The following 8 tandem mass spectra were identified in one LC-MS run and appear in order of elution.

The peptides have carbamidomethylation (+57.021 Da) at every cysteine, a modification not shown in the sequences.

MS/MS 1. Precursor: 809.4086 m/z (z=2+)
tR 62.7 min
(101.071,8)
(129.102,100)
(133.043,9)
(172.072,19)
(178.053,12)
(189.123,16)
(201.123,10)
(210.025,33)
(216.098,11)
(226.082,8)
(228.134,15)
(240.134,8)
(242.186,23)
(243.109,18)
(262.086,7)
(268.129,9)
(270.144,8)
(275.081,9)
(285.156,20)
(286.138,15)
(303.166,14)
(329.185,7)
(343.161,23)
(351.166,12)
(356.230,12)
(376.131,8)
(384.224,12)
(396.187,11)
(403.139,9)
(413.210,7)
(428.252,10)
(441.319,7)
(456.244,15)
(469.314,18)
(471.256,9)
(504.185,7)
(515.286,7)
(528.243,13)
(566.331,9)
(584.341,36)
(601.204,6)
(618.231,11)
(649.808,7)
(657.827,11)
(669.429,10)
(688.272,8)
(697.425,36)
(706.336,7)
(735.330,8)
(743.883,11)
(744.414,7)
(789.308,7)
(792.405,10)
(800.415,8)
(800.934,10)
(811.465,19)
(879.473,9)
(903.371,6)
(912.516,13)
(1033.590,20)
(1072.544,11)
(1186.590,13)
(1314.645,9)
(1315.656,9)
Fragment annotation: 101.071 = Imm-Q | 133.043 = Imm-C(cam) | 189.123 = y2 | 228.134 = int(GGI) | 242.186 = b2 | 285.156 = y3-18 | 286.138 = y3-17 | 303.166 = y3 | 329.185 = int(INT) | 343.161 = int(DIN) | 356.230 = b4 | 376.131 = int(NTC) | 403.139 = int(CNQ) | 441.319 = a5 | 456.244 = int(IDIN) | 469.314 = b5 | 504.185 = int(TCNQ) | 528.243 = y5-17 | 566.331 = b6-18 | 584.341 = b6 | 657.827 = b12^2+ | 669.429 = a7 | 688.272 = y6-17 | 697.425 = b7 | 706.336 = b13-17^2+ | 811.465 = b8 | 903.371 = y8-17 | 912.516 = b9 | 1072.544 = b10 | 1186.590 = b11 | 1314.645 = b12 | 1315.656 = b12 isotope
Best match: LKGGIDINTCNQNGL picked at isotope +1 [0.99]
Theoretical neutral mass: 1615.7988 Da | Intensity explained: 50% | Cleavages seen: 11 of 14 | From protein: Ankyrin-2 (ANK2, Q01484) | Location: 51-65 | Protein's organism: Homo sapiens

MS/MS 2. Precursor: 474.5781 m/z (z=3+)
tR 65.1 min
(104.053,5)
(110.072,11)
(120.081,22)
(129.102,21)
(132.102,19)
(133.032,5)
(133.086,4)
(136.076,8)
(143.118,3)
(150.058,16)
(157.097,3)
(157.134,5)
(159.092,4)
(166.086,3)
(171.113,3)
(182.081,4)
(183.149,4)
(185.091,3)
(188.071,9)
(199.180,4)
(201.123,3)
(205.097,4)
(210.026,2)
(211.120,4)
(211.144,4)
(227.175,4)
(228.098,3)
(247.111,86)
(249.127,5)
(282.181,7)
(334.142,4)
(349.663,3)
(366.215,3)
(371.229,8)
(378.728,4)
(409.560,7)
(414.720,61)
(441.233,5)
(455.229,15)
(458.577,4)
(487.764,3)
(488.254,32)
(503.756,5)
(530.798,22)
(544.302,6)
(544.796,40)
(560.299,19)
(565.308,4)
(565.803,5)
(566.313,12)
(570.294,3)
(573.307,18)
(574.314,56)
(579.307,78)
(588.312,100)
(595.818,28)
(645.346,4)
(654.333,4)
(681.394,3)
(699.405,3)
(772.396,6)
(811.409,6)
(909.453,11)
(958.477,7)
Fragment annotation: 104.053 = Imm-M | 120.081 = Imm-F | 150.058 = y1 | 157.097 = int(SP-28) | 185.091 = int(SP) | 201.123 = int(LS) | 211.120 = b2-17 | 247.111 = y2 | 334.142 = y3 | 414.720 = b7^2+ | 488.254 = b8^2+ | 544.796 = b9^2+ | 579.307 = b10-18^2+ | 588.312 = b10^2+ | 811.409 = b7-17 | 958.477 = b8-17
Best match: ARVERTDFLSPM [0.90]
Theoretical neutral mass: 1420.7133 Da | Intensity explained: 54% | Cleavages seen: 5 of 11 | From protein: Cytosolic acyl coenzyme A thioester hydrolase (ACOT7, O00154) | Location: 105-116 | Protein's organism: Homo sapiens | Termini: one end was not made by the enzyme

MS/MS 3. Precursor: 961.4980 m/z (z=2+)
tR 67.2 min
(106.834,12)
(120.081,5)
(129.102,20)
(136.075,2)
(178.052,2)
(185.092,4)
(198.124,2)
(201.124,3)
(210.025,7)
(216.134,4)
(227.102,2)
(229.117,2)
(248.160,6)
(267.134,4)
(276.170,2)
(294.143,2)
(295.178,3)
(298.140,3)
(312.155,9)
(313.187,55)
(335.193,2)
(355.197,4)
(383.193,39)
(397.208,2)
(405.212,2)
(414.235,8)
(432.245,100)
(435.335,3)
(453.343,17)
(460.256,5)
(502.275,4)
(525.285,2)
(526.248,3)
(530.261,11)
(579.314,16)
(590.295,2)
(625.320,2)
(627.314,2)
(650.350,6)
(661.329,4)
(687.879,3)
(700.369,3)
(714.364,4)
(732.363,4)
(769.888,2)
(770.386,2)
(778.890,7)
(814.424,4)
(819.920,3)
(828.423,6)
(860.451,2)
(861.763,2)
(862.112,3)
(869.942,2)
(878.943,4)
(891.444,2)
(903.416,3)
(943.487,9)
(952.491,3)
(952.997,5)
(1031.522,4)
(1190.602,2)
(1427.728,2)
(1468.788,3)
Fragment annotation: 120.081 = Imm-F | 267.134 = y2 | 276.170 = b2 | 405.212 = b3 | 590.295 = b5 | 661.329 = b6 | 714.364 = b14^2+ | 732.363 = b7 | 769.888 = b15-18^2+ | 770.386 = b15-18^2+ isotope | 778.890 = b15^2+ | 828.423 = b16^2+ | 869.942 = b17-18^2+ | 878.943 = b17^2+ | 891.444 = y8 | 952.491 = precursor-18^2+ | 952.997 = precursor-18^2+ isotope | 1031.522 = b10 | 1190.602 = y11 | 1427.728 = b14
Best match: KFENAAAGNKPEAVEVTF [0.90]
Theoretical neutral mass: 1920.9581 Da | Intensity explained: 15% | Cleavages seen: 10 of 17 | From protein: Actin-related protein 2/3 complex subunit 2 (ARPC2, O15144) | Location: 18-35 | Protein's organism: Homo sapiens

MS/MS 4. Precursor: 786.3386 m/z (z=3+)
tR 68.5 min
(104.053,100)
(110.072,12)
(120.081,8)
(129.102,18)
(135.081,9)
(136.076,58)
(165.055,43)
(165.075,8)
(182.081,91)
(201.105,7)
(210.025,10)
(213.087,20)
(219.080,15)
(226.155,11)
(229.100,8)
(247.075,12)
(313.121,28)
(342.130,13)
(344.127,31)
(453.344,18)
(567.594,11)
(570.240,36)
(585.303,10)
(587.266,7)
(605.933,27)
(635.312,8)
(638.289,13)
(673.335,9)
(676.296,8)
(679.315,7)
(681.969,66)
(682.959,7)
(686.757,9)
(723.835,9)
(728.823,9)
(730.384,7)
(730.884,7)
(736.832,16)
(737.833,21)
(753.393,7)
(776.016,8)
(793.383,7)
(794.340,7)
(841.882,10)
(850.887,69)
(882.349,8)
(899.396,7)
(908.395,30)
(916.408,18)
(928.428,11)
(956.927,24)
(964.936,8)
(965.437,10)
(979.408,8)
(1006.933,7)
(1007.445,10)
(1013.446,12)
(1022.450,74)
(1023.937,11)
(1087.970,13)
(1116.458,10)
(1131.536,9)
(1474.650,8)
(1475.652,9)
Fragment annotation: 104.053 = Imm-M | 110.072 = Imm-H | 136.076 = Imm-Y | 182.081 = y1 | 201.105 = a2 | 213.087 = int(PD) | 219.080 = int(MD-28) | 226.155 = int(PK) | 229.100 = b2 | 247.075 = int(MD) | 313.121 = y2 | 342.130 = int(PED) | 344.127 = b3 | 570.240 = int(PEDID) | 585.303 = int(PKLMD) | 728.823 = b13-18^2+ | 737.833 = b13^2+ | 841.882 = b15-18^2+ | 850.887 = b15^2+ | 882.349 = y7 | 899.396 = b16-18^2+ | 908.395 = b16^2+ | 928.428 = b8 | 964.936 = b17^2+ | 965.437 = b17^2+ isotope | 1013.446 = b18-18^2+ | 1022.450 = b18^2+ | 1087.970 = b19^2+ | 1474.650 = b13 | 1475.652 = b13 isotope
Best match: MPDPKLMDHGQSHPEDIDMY picked at isotope +1 [0.90]
Theoretical neutral mass: 2354.9970 Da | Intensity explained: 62% | Cleavages seen: 9 of 19 | From protein: MICOS complex subunit MIC27 (APOOL, Q6UXV4) | Location: 245-264 | Protein's organism: Homo sapiens

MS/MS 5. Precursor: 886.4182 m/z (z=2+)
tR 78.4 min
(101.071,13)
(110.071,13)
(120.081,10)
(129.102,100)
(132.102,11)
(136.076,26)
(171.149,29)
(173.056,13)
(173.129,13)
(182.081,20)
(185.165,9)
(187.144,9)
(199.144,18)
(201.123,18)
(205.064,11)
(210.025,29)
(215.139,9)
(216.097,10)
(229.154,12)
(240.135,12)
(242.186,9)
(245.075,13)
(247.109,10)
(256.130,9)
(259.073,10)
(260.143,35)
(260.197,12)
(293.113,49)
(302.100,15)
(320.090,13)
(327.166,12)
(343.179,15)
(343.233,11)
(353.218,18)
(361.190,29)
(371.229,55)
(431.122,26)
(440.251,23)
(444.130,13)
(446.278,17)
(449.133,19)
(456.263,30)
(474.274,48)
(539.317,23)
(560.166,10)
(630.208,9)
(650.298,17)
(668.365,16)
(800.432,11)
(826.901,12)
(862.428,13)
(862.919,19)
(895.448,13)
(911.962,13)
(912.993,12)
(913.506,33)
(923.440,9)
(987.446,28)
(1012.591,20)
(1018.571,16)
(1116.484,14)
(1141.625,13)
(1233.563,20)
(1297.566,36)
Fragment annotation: 136.076 = Imm-Y | 182.081 = y1 | 256.130 = int(PGT) | 260.143 = b2 | 293.113 = y2-18 | 302.100 = int(GDE) | 320.090 = int(M[+15.9949]GD) | 327.166 = int(PGTA) | 343.179 = b3-18 | 343.233 = int(KTI) | 361.190 = b3 | 440.251 = int(PGTAL) | 446.278 = a4 | 449.133 = int(EM[+15.9949]GD) | 456.263 = b4-18 | 474.274 = b4 | 539.317 = int(PGTALV) | 630.208 = y5 | 800.432 = b8 | 1012.591 = b10 | 1141.625 = b11 | 1233.563 = y12-64 | 1297.566 = y12
Best match: MKTIPGTALVEM[+15.9949]GDEY picked at isotope +1 [0.99]
Theoretical neutral mass: 1769.8216 Da | Intensity explained: 41% | Cleavages seen: 7 of 15 | From protein: Heterogeneous nuclear ribonucleoprotein L-like (HNRNPLL, Q8WVV9) | Location: 368-383 | Protein's organism: Homo sapiens

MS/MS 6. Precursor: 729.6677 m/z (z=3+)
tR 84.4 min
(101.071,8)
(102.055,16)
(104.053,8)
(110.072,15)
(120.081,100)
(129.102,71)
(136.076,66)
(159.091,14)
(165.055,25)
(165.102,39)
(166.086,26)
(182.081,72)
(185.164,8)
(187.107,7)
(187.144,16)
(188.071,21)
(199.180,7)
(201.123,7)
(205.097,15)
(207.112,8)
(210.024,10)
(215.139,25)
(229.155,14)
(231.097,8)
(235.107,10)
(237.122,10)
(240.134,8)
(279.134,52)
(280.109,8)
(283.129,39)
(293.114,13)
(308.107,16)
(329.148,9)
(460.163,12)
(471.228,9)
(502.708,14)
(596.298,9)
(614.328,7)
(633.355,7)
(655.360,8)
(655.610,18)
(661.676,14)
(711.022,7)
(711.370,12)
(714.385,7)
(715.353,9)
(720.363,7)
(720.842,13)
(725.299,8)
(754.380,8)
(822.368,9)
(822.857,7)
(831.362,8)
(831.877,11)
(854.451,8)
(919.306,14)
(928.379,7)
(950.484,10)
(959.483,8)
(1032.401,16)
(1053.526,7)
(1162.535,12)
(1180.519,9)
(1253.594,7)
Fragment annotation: 102.055 = Imm-E | 110.072 = Imm-H | 120.081 = Imm-F | 136.076 = Imm-Y | 182.081 = y1 | 280.109 = a2 | 283.129 = y2 | 308.107 = b2 | 460.163 = b8^2+ | 822.368 = b15-18^2+ | 822.857 = b15-17^2+ | 831.362 = b15^2+ | 919.306 = b8 | 1032.401 = b9
Best match: FCGCGHEALTGTEKLIETY picked at isotope +1 [0.90]
Theoretical neutral mass: 2184.9820 Da | Intensity explained: 37% | Cleavages seen: 6 of 18 | From protein: Myelin proteolipid protein (PLP1, P60201) | Location: 32-50 | Protein's organism: Homo sapiens

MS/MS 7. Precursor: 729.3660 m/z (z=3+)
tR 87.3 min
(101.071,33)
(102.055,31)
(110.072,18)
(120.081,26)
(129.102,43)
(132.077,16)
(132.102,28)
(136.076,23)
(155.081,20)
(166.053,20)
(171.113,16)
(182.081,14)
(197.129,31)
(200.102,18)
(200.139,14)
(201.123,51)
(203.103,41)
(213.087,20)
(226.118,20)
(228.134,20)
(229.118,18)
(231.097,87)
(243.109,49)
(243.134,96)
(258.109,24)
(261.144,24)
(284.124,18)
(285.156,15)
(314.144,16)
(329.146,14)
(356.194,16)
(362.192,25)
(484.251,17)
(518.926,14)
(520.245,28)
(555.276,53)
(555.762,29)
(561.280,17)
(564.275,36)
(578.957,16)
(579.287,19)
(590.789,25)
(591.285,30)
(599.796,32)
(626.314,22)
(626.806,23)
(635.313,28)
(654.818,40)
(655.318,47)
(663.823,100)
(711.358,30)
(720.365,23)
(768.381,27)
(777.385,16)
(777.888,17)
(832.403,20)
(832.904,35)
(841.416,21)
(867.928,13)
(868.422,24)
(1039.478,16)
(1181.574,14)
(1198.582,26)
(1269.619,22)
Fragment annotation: 101.071 = a1 | 102.055 = Imm-E | 132.102 = y1 | 171.113 = int(GL) | 200.102 = int(AQ) | 200.139 = int(LN-28) | 203.103 = int(TE-28) | 213.087 = int(TE-18) | 228.134 = int(LN) | 231.097 = int(TE) | 243.109 = int(NQ) | 243.134 = y2-18 | 258.109 = b2 | 261.144 = y2 | 285.156 = int(GLN) | 314.144 = int(NQA) | 329.146 = b3 | 356.194 = int(LNQ) | 362.192 = y3 | 520.245 = b9-17^2+ | 555.276 = b10-18^2+ | 555.762 = b10-17^2+ | 564.275 = b10^2+ | 590.789 = b11-18^2+ | 591.285 = b11-17^2+ | 599.796 = b11^2+ | 626.314 = b12-18^2+ | 626.806 = b12-17^2+ | 635.313 = b12^2+ | 654.818 = b13-18^2+ | 655.318 = b13-18^2+ isotope | 663.823 = b13^2+ | 711.358 = b14-18^2+ | 720.365 = b14^2+ | 768.381 = b15-18^2+ | 777.385 = b15^2+ | 777.888 = b15^2+ isotope | 832.403 = b16-18^2+ | 832.904 = b16-17^2+ | 841.416 = b16^2+ | 867.928 = b17-18^2+ | 868.422 = b17-17^2+ | 1039.478 = b9-17 | 1198.582 = b11 | 1269.619 = b12
Best match: QEAQSRLNEAAAGLNQAATEL picked at isotope +1 [0.99]
Theoretical neutral mass: 2184.0771 Da | Intensity explained: 77% | Cleavages seen: 12 of 20 | From protein: Talin-1 (TLN1, Q9Y490) | Location: 1236-1256 | Protein's organism: Homo sapiens

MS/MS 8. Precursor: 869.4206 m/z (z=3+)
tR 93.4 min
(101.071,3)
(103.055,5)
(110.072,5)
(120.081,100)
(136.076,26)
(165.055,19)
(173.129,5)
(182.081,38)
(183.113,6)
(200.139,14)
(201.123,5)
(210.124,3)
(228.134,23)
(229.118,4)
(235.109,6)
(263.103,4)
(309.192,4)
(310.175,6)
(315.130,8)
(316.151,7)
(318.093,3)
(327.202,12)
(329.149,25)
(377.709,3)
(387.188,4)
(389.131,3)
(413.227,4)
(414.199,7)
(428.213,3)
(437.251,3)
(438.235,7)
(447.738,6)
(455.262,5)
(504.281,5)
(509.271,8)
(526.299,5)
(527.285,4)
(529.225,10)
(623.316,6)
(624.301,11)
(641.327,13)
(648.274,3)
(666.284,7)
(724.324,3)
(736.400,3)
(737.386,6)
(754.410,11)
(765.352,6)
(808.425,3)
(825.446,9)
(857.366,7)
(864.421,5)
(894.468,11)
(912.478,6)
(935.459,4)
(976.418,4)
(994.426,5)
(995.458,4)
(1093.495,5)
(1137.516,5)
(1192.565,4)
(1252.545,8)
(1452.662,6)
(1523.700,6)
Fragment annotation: 101.071 = a1 | 110.072 = Imm-H | 120.081 = Imm-F | 136.076 = Imm-Y | 173.129 = int(SI-28) | 182.081 = y1 | 183.113 = int(SI-18) | 200.139 = a2 | 201.123 = int(SI) | 210.124 = b2-18 | 228.134 = b2 | 229.118 = int(DI) | 235.109 = int(DF-28) | 263.103 = int(DF) | 309.192 = b3-18 | 310.175 = b3-17 | 315.130 = int(QAD) | 316.151 = int(SID) | 318.093 = int(DSD) | 327.202 = b3 | 329.149 = y2 | 387.188 = int(DIAS) | 389.131 = int(DSDA) | 414.199 = int(VQAD) | 428.213 = int(QADI) | 437.251 = b4-18 | 438.235 = b4-17 | 455.262 = b4 | 509.271 = b5-17 | 526.299 = b5 | 529.225 = int(PTNTD) | 623.316 = b6-18 | 624.301 = b6-17 | 641.327 = b6 | 724.324 = y13-18^2+ | 736.400 = b7-18 | 737.386 = b7-17 | 754.410 = b7 | 808.425 = b8-17 | 825.446 = b8 | 857.366 = y7 | 894.468 = b9-18 | 912.478 = b9 | 976.418 = y8-18 | 994.426 = y8 | 1093.495 = y9 | 1192.565 = y10
Best match: QVVQADIASIDSDAVVHPTNTDFY picked at isotope +1 [0.99]
Theoretical neutral mass: 2604.2344 Da | Intensity explained: 83% | Cleavages seen: 14 of 23 | From protein: Core histone macro-H2A.1 (MACROH2A1, O75367) | Location: 198-221 | Protein's organism: Homo sapiens

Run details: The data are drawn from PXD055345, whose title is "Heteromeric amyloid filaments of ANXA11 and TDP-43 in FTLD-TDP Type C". The sample was obtained from Homo sapiens. Sarkosyl-insoluble filaments were extracted from cortex of individuals with FTLD-TDP Type C and analysed by chymotryptic peptide mass spectrometry. The aim was to identify the proteins that make up the filaments, including ANXA11 together with TDP-43. Runs are STAGE-tip peptide fractions from two individuals. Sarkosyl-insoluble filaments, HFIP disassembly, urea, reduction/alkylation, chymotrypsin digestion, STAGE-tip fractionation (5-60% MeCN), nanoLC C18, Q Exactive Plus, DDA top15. Experimental condition: material: prefrontal cortex, sarkosyl-insoluble filament extract; clinical group: FTLD-TDP type C; extract: sarkosyl-insoluble, chymotrypsin digest; fraction: 3. Proteolytic enzyme: chymotrypsin. Peptides were fragmented with HCD and the spectra were recorded on Q Exactive Plus.